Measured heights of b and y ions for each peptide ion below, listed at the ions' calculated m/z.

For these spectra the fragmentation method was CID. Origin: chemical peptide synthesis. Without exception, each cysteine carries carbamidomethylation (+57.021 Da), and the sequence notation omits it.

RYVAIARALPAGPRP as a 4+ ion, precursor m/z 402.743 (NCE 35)
1) (185.116;4.00) y(3)++
2) (213.627;5.00) y(4)++
3) (272.172;1.00) y(2)
4) (297.672;12.00) y(6)++
5) (301.184;1.00) b(8)+++
6) (338.878;25.00) b(9)+++
7) (369.224;23.00) y(3)
8) (371.229;41.99) b(10)+++
9) (373.565;2.00) y(11)+++
10) (413.916;12.00) b(12)+++
11) (419.240;1.00) b(3)
12) (426.246;26.00) y(4)
13) (451.272;11.00) b(8)++
14) (490.277;3.00) b(4)
15) (497.283;8.00) y(5)
16) (498.300;4.00) b(14)+++
17) (503.301;6.00) y(10)++
18) (507.814;100.00) b(9)++
19) (559.843;2.00) y(11)++
20) (591.859;11.00) b(11)++
21) (594.336;3.00) y(6)
22) (595.362;1.00) y(12)++
23) (620.370;4.00) b(12)++

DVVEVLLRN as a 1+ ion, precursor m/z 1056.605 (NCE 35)
1) (314.171;1.00) b(3)
2) (443.214;12.00) b(4)
3) (515.330;2.00) y(4)
4) (542.282;16.00) b(5)
5) (614.398;28.00) y(5)
6) (655.366;16.00) b(6)
7) (743.441;2.00) y(6)
8) (768.450;8.00) b(7)
9) (842.509;3.00) y(7)
10) (924.551;95.02) b(8)
11) (941.578;100.00) y(8)

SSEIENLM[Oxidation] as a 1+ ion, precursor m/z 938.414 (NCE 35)
1) (279.137;3.00) y(2)
2) (304.114;1.00) b(3)
3) (393.180;13.00) y(3)
4) (417.198;3.00) b(4)
5) (522.223;11.00) y(4)
6) (546.241;4.00) b(5)
7) (635.307;12.00) y(5)
8) (660.284;21.00) b(6)
9) (764.349;6.00) y(6)
10) (773.368;100.00) b(7)

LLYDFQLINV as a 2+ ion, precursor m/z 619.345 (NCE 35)
1) (227.175;4.00) b(2)
2) (232.129;50.98) y(2)
3) (345.213;8.00) y(3)
4) (390.239;5.00) b(3)
5) (458.297;79.98) y(4)
6) (505.266;16.00) b(4)
7) (586.356;42.99) y(5)
8) (652.334;29.00) b(5)
9) (733.424;8.00) y(6)
10) (780.393;87.99) b(6)
11) (848.451;11.00) y(7)
12) (893.477;24.00) b(7)
13) (1006.561;100.00) b(8)
14) (1011.515;8.00) y(8)
15) (1120.604;15.00) b(9)

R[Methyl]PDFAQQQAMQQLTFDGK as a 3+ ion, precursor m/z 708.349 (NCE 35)
1) (204.134;1.00) y(2)
2) (268.177;1.00) b(2)
3) (284.142;4.00) y(5)++
4) (301.158;3.00) b(5)++
5) (319.161;17.00) y(3)
6) (340.684;2.00) y(6)++
7) (365.188;6.00) b(6)++
8) (383.204;10.00) b(3)
9) (404.714;2.00) y(7)++
10) (429.217;27.00) b(7)++
11) (466.230;46.00) y(4)
12) (468.743;5.00) y(8)++
13) (493.246;35.01) b(8)++
14) (528.765;100.00) b(9)++
15) (530.272;12.00) b(4)
16) (534.263;26.00) y(9)++
17) (567.277;56.98) y(5)
18) (569.782;7.00) y(10)++
19) (594.285;52.00) b(10)++
20) (601.309;9.00) b(5)
21) (633.811;26.00) y(11)++
22) (658.314;71.00) b(11)++
23) (680.361;77.98) y(6)
24) (697.840;47.00) y(12)++
25) (722.344;29.00) b(12)++
26) (729.368;10.00) b(6)
27) (761.870;6.00) y(13)++
28) (778.886;89.99) b(13)++
29) (808.420;20.00) y(7)
30) (829.409;77.98) b(14)++
31) (857.426;12.00) b(7)
32) (902.944;26.00) b(15)++
33) (928.436;6.00) y(16)++
34) (936.479;37.01) y(8)
35) (960.457;62.99) b(16)++
36) (985.485;7.00) b(8)
37) (988.968;10.00) b(17)++
38) (1056.522;11.00) b(9)
39) (1067.519;22.00) y(9)
40) (1138.556;16.00) y(10)
41) (1187.563;9.00) b(10)
42) (1266.615;6.00) y(11)

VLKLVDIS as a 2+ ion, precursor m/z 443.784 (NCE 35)
1) (213.160;33.01) b(2)
2) (219.134;8.00) y(2)
3) (227.673;1.00) b(4)++
4) (334.161;24.00) y(3)
5) (334.721;8.00) b(6)++
6) (341.255;9.00) b(3)
7) (391.263;72.02) b(7)++
8) (394.250;3.00) y(7)++
9) (433.229;5.00) y(4)
10) (454.339;6.00) b(4)
11) (546.313;7.00) y(5)
12) (553.407;70.02) b(5)
13) (668.434;54.00) b(6)
14) (674.408;100.00) y(6)
15) (781.518;81.01) b(7)
16) (787.492;8.00) y(7)

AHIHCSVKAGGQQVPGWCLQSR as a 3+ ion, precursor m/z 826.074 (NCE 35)
1) (322.187;5.00) b(3)
2) (390.210;1.00) y(3)
3) (425.205;2.00) y(6)++
4) (459.246;3.00) b(4)
5) (502.758;13.00) b(9)++
6) (503.294;5.00) y(4)
7) (551.777;5.00) y(9)++
8) (559.780;4.00) b(11)++
9) (615.806;3.00) y(10)++
10) (619.277;6.00) b(5)
11) (623.809;4.00) b(12)++
12) (663.324;5.00) y(5)
13) (679.835;7.00) y(11)++
14) (687.838;7.00) b(13)++
15) (706.309;3.00) b(6)
16) (708.346;3.00) y(12)++
17) (736.857;4.00) y(13)++
18) (737.373;91.99) b(14)++
19) (772.375;11.00) y(14)++
20) (785.899;9.00) b(15)++
21) (805.377;23.00) b(7)
22) (814.410;10.00) b(16)++
23) (836.423;4.00) y(15)++
24) (849.404;3.00) y(6)
25) (885.957;2.00) y(16)++
26) (906.425;6.00) y(7)
27) (907.449;8.00) b(17)++
28) (929.473;5.00) y(17)++
29) (933.472;3.00) b(8)
30) (987.465;3.00) b(18)++
31) (1003.478;100.00) y(8)
32) (1004.509;43.99) b(9)
33) (1009.488;11.00) y(18)++
34) (1044.007;3.00) b(19)++
35) (1061.531;2.00) b(10)
36) (1078.018;33.01) y(19)++
37) (1102.546;8.00) y(9)
38) (1108.036;1.00) b(20)++
39) (1118.552;1.00) b(11)
40) (1134.560;17.00) y(20)++
41) (1151.552;4.00) b(21)++
42) (1230.605;3.00) y(10)
43) (1246.611;2.00) b(12)
44) (1358.663;1.00) y(11)
45) (1374.670;2.00) b(13)
46) (1473.738;6.00) b(14)

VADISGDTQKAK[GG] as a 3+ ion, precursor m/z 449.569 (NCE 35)
1) (171.113;22.00) b(2)
2) (230.648;2.00) y(3)++
3) (261.156;13.00) y(1)
4) (286.140;22.00) b(3)
5) (332.193;10.00) y(2)
6) (399.224;12.00) b(4)
7) (402.714;4.00) y(6)++
8) (431.225;34.01) y(7)++
9) (460.288;14.00) y(3)
10) (474.741;100.00) y(8)++
11) (486.256;7.00) b(5)
12) (508.256;2.00) b(10)++
13) (531.283;27.00) y(9)++
14) (543.277;3.00) b(6)
15) (543.775;6.00) b(11)++
16) (588.346;99.02) y(4)
17) (624.315;62.01) y(11)++
18) (658.304;6.00) b(7)
19) (689.394;6.00) y(5)
20) (804.421;2.00) y(6)
21) (861.442;3.00) y(7)
22) (887.411;1.00) b(9)
23) (948.474;5.00) y(8)

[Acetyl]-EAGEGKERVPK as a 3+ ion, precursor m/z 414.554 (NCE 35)
1) (172.121;11.00) y(3)++
2) (243.098;1.00) b(2)
3) (244.166;1.00) y(2)
4) (407.251;2.00) y(7)++
5) (471.772;4.00) y(8)++
6) (499.335;2.00) y(4)
7) (500.283;13.00) y(9)++
8) (535.801;100.00) y(10)++
9) (548.275;1.00) b(10)++

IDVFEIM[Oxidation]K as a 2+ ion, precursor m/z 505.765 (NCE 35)
1) (229.118;49.00) b(2)
2) (294.148;4.00) y(2)
3) (328.187;21.00) b(3)
4) (391.709;18.01) y(6)++
5) (407.232;8.00) y(3)
6) (449.223;5.00) y(7)++
7) (475.255;14.00) b(4)
8) (536.275;17.00) y(4)
9) (604.298;4.00) b(5)
10) (683.343;89.99) y(5)
11) (717.382;1.00) b(6)
12) (782.412;100.00) y(6)
13) (864.417;5.00) b(7)
14) (897.439;20.00) y(7)

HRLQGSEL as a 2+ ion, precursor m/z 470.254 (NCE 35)
1) (261.145;2.00) y(2)
2) (268.159;2.00) b(4)++
3) (294.167;12.00) b(2)
4) (296.669;2.00) b(5)++
5) (340.185;14.00) b(6)++
6) (348.177;1.00) y(3)
7) (404.707;3.00) b(7)++
8) (405.198;100.00) y(4)
9) (407.251;4.00) b(3)
10) (533.257;2.00) y(5)
11) (535.310;18.99) b(4)
12) (592.331;5.00) b(5)
13) (646.341;6.00) y(6)
14) (679.363;7.00) b(6)
15) (802.442;4.00) y(7)
16) (808.406;8.00) b(7)

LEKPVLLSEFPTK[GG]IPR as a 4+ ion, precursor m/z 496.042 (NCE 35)
1) (175.119;2.00) y(1)
2) (243.134;11.00) b(2)
3) (272.172;22.00) y(2)
4) (284.179;3.00) b(5)++
5) (314.200;6.00) y(4)++
6) (324.859;18.01) y(7)+++
7) (340.721;30.00) b(6)++
8) (364.724;3.00) y(5)++
9) (367.873;1.00) y(8)+++
10) (371.229;1.00) b(3)
11) (385.256;15.00) y(3)
12) (397.263;34.01) b(7)++
13) (413.251;42.99) y(6)++
14) (434.579;28.00) y(10)+++
15) (440.779;8.00) b(8)++
16) (468.282;3.00) b(4)
17) (472.273;7.00) y(11)+++
18) (486.785;93.99) y(7)++
19) (505.300;3.00) b(9)++
20) (532.971;5.00) b(13)+++
21) (537.647;2.00) y(13)+++
22) (551.306;11.00) y(8)++
23) (567.350;12.00) b(5)
24) (570.666;3.00) b(14)+++
25) (578.834;6.00) b(10)++
26) (580.345;27.00) y(14)+++
27) (594.822;100.00) y(9)++
28) (623.359;17.00) y(15)+++
29) (627.394;7.00) y(4)
30) (651.364;74.02) y(10)++
31) (677.884;5.00) b(12)++
32) (680.434;42.99) b(6)
33) (707.906;8.00) y(11)++
34) (728.441;4.00) y(5)
35) (793.518;6.00) b(7)
36) (798.953;7.00) b(13)++
37) (805.967;3.00) y(13)++
38) (825.494;15.00) y(6)
39) (870.014;2.00) y(14)++
40) (972.562;2.00) y(7)
41) (1009.593;1.00) b(9)